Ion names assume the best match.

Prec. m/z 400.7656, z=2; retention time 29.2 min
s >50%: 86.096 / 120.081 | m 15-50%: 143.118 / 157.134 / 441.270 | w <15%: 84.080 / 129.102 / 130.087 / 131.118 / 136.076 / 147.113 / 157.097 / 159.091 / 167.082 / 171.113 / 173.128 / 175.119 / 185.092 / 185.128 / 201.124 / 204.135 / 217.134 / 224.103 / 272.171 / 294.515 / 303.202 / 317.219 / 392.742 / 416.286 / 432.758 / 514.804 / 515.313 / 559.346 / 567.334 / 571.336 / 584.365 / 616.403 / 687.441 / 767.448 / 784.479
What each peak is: y1 +K at 147.113, y3 +GV at 303.202, y4 +I at 416.286, y6 +SI at 616.403, y7 +A at 687.441, b2 +LA at 185.128, y1-H2O at 129.102, y1-NH3 at 130.087, a2 at 157.134, imm. K-NH3 at 84.080, imm. L/I at 86.096
Putative IDs:
  LASIIGVK | 0.99
Mods: none | Chemical formula: C37H69N9O10 | Cleavages seen: 5 of 7 | Taxon: Homo sapiens | Neutral mass: 799.517 Da | Order not shown by the fragments: S3-I4, G6-V7

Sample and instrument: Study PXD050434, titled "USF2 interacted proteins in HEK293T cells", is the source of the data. Derived from Homo sapiens. Sample details: strain: HEK293T; material: cells; genotype: overexpression of GFP-USF2; treatment: GFP-Trap pull-down (bait GFP-USF2); extract: GFP-Trap eluate. The protease here was trypsin. Instrument = Orbitrap Exploris 240; fragmentation = HCD.